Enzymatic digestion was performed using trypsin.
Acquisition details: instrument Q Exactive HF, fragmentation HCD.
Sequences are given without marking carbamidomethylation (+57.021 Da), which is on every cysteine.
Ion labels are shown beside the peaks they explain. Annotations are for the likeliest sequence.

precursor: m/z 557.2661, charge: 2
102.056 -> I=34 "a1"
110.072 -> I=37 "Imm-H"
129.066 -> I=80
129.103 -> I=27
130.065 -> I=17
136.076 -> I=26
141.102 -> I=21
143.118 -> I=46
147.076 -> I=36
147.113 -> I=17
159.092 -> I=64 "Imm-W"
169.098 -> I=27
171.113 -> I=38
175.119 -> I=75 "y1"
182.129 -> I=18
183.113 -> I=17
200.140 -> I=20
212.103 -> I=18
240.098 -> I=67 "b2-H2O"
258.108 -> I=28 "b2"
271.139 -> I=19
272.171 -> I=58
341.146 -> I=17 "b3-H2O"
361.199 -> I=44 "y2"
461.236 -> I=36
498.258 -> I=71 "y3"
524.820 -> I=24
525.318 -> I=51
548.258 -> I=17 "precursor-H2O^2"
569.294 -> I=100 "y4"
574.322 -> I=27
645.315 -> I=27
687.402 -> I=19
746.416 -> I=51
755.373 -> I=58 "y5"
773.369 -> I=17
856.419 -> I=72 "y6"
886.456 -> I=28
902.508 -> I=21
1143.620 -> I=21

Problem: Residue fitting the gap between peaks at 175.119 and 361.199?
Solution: The observed gap, 186.080, agrees with the residue mass of tryptophan (W), 186.079.

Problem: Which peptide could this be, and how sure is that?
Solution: EQTWAHWR
Posterior probability: 99%